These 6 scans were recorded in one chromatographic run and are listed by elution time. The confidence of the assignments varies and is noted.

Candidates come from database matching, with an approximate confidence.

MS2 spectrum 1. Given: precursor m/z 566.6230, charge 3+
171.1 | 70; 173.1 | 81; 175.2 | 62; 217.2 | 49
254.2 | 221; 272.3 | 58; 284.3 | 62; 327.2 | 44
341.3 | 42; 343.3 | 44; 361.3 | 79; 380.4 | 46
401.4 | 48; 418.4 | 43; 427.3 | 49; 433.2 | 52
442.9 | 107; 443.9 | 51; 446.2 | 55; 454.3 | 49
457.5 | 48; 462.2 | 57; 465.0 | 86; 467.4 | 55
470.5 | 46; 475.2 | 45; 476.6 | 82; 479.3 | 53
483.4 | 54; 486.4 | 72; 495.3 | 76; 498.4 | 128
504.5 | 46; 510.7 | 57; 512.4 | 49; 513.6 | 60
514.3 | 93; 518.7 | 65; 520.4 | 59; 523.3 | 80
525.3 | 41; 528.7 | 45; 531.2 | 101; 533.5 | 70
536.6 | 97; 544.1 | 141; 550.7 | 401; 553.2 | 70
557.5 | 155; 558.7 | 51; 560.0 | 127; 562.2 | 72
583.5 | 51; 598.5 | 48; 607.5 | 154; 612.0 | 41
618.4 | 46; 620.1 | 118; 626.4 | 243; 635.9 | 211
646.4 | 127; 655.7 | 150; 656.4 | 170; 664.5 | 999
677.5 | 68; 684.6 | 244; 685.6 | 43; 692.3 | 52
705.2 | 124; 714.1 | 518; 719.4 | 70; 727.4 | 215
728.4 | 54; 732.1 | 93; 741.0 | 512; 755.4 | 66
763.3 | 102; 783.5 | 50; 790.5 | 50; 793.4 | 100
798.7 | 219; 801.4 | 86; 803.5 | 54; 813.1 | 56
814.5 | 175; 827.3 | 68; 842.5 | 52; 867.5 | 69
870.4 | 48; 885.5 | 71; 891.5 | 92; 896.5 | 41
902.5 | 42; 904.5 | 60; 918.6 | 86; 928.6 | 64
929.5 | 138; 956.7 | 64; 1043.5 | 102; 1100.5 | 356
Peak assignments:
| m/z | ion |
|---|---|
| 175.2 | y1 +R |
| 361.3 | y3 +SV |
| 498.4 | y4 +H |
| 626.4 | y6 +GA |
| 727.4 | y7 +T |
| 814.5 | y8 +S |
| 929.5 | y9 +N[Deamidated] |
| 1043.5 | y10 +N |
| 1100.5 | y11 +G |
| 550.7 | y11(2+) |
| 607.5 | y12(2+) +I |
| 635.9 | y13(2+) +G |
| 664.5 | y14(2+) +G |
| 714.1 | y15(2+) +V |
| 476.6 | y15(3+) |
| 763.3 | y16(2+) +V |
| 173.1 | b2 +AT |
| 272.3 | b3 +V |
| 442.9 | b10(2+) |
| 254.2 | b3-H2O |
| 728.4 | y7 isotope |
Top hit: ATVVGGIGNN[Deamidated]STGAHSVR, uncertain, 55% / ATVVGGIGN[Deamidated]NSTGAHSVR, uncertain, 45%

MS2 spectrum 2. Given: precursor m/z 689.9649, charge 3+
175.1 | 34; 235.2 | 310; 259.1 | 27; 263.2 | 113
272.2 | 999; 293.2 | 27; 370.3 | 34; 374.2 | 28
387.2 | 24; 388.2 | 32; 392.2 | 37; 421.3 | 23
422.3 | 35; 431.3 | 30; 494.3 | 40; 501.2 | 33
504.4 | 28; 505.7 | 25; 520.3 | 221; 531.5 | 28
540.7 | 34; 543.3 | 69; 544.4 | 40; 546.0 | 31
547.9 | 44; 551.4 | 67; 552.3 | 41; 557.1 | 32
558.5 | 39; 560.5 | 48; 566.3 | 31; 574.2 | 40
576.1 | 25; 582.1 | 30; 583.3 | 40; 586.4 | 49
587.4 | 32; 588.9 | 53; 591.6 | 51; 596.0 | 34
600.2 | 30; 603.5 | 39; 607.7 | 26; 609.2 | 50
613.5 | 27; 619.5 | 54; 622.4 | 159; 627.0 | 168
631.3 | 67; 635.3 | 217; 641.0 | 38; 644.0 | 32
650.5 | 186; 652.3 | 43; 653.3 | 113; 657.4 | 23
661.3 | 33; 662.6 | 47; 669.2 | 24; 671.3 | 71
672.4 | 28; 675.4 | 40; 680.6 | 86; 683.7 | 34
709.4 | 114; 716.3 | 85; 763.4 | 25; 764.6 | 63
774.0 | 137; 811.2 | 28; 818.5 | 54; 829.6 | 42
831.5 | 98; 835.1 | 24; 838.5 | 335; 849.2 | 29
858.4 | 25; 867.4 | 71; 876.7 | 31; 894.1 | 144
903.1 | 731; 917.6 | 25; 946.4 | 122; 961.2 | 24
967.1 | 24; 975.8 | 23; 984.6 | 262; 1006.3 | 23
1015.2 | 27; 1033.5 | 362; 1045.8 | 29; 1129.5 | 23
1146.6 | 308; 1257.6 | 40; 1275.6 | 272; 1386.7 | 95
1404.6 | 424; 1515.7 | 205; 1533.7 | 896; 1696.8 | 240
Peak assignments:
| m/z | ion |
|---|---|
| 175.1 | y1 +R |
| 272.2 | y2 +P |
| 387.2 | y3 +D |
| 858.4 | y7 |
| 494.3 | y8(2+) +E |
| 609.2 | y10(2+) +DD |
| 709.4 | y12(2+) +LS |
| 774.0 | y13(2+) +E |
| 838.5 | y14(2+) +E |
| 903.1 | y15(2+) +E |
| 984.6 | y16(2+) +Y |
| 263.2 | b2 +VY |
| 392.2 | b3 +E |
| 650.5 | b5 +EE |
| 763.4 | b6 +L |
| 894.1 | y15-H2O(2+) |
| 374.2 | b3-H2O |
| 235.2 | a2 |
| 622.4 | a5 |
Top hit: VYEEELSDDEAEDRDPR selected as M+1, secure, 99%
Molecular formula: C84H127N23O38
Bonds covered: 12 of 16

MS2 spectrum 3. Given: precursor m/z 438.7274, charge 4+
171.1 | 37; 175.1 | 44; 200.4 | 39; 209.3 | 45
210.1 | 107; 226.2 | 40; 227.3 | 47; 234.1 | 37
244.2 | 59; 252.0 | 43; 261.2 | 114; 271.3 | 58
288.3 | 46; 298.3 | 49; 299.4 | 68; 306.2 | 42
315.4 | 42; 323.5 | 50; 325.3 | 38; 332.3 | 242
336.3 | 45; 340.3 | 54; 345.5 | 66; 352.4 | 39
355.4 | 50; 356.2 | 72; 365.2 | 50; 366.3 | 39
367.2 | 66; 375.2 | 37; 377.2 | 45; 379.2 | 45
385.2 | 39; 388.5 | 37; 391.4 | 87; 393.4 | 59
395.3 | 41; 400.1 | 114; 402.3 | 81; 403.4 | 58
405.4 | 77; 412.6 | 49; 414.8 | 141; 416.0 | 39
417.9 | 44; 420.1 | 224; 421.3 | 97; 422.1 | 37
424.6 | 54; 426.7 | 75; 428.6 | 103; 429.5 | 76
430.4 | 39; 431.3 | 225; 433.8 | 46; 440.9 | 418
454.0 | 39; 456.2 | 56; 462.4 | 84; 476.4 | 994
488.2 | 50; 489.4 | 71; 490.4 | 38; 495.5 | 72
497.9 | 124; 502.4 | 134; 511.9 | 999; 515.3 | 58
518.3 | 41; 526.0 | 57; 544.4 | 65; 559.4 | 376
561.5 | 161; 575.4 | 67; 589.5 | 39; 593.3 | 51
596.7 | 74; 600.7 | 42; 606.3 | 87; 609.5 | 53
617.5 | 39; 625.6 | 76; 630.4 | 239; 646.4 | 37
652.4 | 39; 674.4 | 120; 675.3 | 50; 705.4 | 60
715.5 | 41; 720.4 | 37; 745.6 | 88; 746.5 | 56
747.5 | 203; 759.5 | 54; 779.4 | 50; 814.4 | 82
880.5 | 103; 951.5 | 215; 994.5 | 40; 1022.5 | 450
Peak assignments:
| m/z | ion |
|---|---|
| 261.2 | y2 +NK |
| 332.3 | y3 +A |
| 431.3 | y4 +V |
| 502.4 | y5 +A |
| 559.4 | y6 +G |
| 630.4 | y7 +A |
| 209.3 | b2 +AH |
| 880.5 | b8 |
| 440.9 | b8(2+) |
| 951.5 | b9 +A |
| 476.4 | b9(2+) |
| 1022.5 | b10 +A |
| 511.9 | b10(2+) |
| 561.5 | b11(2+) +V |
| 497.9 | b16(3+) |
| 306.2 | b3-H2O |
Top hit: AHDDRDVAAAVAGAVANK selected as M+1, secure, 99%
Molecular formula: C72H119N25O26
Bonds covered: 10 of 17

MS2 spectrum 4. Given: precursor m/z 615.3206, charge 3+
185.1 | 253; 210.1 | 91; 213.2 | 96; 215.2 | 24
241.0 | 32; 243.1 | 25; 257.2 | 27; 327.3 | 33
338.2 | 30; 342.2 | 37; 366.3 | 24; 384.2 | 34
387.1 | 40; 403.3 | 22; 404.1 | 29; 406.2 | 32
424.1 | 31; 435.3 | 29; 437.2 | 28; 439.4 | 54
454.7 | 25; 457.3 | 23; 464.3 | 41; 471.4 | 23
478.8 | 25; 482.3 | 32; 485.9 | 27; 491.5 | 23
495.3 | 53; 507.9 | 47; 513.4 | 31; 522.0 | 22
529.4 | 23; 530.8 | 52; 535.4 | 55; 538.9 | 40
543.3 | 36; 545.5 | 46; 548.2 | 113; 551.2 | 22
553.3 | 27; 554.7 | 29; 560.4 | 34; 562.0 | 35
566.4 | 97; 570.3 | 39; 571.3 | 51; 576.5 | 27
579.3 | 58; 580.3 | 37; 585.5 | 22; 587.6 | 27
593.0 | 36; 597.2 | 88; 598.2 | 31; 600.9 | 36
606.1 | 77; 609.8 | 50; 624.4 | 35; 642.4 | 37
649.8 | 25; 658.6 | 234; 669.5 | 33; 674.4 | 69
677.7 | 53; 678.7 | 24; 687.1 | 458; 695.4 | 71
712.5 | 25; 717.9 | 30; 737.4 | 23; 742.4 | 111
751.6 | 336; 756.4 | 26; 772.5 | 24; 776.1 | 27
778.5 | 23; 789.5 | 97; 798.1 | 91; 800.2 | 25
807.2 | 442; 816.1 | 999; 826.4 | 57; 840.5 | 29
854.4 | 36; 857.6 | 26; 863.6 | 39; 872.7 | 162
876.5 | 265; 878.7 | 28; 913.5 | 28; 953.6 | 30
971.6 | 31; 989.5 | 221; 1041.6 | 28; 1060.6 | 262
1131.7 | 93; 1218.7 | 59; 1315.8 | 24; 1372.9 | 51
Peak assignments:
| m/z | ion |
|---|---|
| 674.4 | y5 |
| 789.5 | y6 +D |
| 876.5 | y7 +S |
| 989.5 | y8 +L |
| 1060.6 | y9 +A |
| 530.8 | y9(2+) |
| 1131.7 | y10 +A |
| 566.4 | y10(2+) |
| 1218.7 | y11 +S |
| 1315.8 | y12 +P |
| 658.6 | y12(2+) |
| 687.1 | y13(2+) +G |
| 751.6 | y14(2+) +E |
| 816.1 | y15(2+) +E |
| 872.7 | y16(2+) +I |
| 213.2 | b2 +VI |
| 342.2 | b3 +E |
| 471.4 | b4 +E |
| 712.5 | b7 +GPS |
| 854.4 | b9 +AA |
| 742.4 | y14-H2O(2+) |
| 807.2 | y15-H2O(2+) |
| 185.1 | a2 |
Top hit: VIEEGPSAALSDELREK selected as M+1, secure, 99%
Molecular formula: C78H131N21O30
Bonds covered: 12 of 16

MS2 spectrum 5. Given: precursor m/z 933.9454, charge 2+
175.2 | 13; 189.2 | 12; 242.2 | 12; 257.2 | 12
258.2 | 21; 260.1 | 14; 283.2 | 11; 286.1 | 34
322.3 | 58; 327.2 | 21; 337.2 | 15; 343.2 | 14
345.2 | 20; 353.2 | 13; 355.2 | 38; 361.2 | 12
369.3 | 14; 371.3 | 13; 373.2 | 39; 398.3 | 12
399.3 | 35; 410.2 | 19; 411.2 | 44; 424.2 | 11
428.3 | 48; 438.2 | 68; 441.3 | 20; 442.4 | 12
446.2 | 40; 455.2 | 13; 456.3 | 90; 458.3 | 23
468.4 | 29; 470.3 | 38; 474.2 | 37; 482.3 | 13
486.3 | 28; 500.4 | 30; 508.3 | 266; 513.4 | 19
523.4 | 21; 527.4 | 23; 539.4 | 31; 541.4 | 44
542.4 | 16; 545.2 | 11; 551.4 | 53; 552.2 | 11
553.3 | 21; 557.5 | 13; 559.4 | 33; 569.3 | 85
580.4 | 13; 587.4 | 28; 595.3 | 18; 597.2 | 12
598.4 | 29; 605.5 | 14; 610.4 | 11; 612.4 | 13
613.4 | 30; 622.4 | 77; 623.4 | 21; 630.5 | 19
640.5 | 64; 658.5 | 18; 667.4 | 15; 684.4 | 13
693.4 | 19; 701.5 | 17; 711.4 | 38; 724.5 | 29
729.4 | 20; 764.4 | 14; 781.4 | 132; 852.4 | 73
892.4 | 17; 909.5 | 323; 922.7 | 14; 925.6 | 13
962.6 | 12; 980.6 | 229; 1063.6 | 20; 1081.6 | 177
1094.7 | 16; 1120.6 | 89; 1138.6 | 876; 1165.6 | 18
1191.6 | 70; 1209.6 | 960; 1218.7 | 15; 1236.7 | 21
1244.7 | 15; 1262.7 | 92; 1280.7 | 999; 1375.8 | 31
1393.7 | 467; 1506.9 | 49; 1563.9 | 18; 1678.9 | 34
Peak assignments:
| m/z | ion |
|---|---|
| 322.3 | y2 +FR |
| 508.3 | y4 +GE |
| 623.4 | y5 +D |
| 724.5 | y6 +T |
| 781.4 | y7 +G |
| 852.4 | y8 +A |
| 909.5 | y9 +G |
| 980.6 | y10 +A |
| 1081.6 | y11 +T |
| 541.4 | y11(2+) |
| 1138.6 | y12 +G |
| 1209.6 | y13 +A |
| 1280.7 | y14 +A |
| 1393.7 | y15 +L |
| 1506.9 | y16 +L |
| 1678.9 | y18 +N[Deamidated]G |
| 474.2 | b5 |
| 587.4 | b6 +L |
| 729.4 | b8 +AA |
| 1063.6 | y11-H2O |
| 1120.6 | y12-H2O |
| 1191.6 | y13-H2O |
| 1262.7 | y14-H2O |
| 1375.8 | y15-H2O |
| 286.1 | b3-H2O |
| 456.3 | b5-H2O |
| 569.3 | b6-H2O |
| 640.5 | b7-H2O |
| 711.4 | b8-H2O |
| 559.4 | a6 |
Top hit: TSN[Deamidated]GLLAAGTAGAGTDGEFR, secure, 99%
Molecular formula: C77H123N23O31
Bonds covered: 15 of 19

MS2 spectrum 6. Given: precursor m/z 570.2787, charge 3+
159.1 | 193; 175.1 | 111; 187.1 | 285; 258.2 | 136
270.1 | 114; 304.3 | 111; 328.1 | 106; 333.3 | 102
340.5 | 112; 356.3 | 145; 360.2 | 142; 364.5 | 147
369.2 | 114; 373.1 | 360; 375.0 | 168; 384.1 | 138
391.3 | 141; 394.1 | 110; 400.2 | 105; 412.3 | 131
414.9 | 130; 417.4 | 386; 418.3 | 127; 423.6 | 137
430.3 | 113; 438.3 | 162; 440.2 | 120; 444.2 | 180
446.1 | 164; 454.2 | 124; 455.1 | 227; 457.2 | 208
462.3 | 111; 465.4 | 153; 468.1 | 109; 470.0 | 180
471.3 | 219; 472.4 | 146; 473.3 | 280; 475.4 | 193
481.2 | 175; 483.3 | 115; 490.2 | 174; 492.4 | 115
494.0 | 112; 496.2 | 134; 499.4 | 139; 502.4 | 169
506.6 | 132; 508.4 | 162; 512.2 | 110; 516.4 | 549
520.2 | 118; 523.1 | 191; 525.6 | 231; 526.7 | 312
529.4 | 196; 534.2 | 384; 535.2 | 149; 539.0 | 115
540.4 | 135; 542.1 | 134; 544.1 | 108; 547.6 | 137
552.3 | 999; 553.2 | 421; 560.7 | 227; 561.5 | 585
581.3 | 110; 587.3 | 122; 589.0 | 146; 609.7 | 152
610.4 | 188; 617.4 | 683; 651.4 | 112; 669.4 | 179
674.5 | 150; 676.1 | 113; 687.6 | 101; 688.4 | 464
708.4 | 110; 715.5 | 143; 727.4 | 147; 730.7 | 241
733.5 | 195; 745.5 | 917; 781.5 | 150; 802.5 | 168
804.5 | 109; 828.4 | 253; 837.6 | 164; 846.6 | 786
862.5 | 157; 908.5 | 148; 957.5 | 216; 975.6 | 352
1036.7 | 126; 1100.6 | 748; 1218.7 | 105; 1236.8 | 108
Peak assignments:
| m/z | ion |
|---|---|
| 175.1 | y1 +R |
| 304.3 | y2 +E |
| 417.4 | y3 +L |
| 516.4 | y4 +V |
| 617.4 | y5 +T |
| 688.4 | y6 +A |
| 745.5 | y7 +G |
| 846.6 | y8 +T |
| 975.6 | y9 +E |
| 1236.8 | y12 +GGF |
| 187.1 | b2 +DA |
| 258.2 | b3 +A |
| 373.1 | b4 +D |
| 529.4 | b6 +VG |
| 862.5 | b9 +GFE |
| 418.3 | y3 isotope |
Top hit: DAADVGGFETGATVLER selected as M+1, secure, 99%
Molecular formula: C72H114N20O28
Bonds covered: 14 of 16

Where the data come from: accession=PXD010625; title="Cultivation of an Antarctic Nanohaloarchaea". The enzyme used for digestion was trypsin. Instrument of acquisition: Orbitrap Fusion Lumos. Low-resolution MS/MS; allow 0.5 m/z on fragment masses.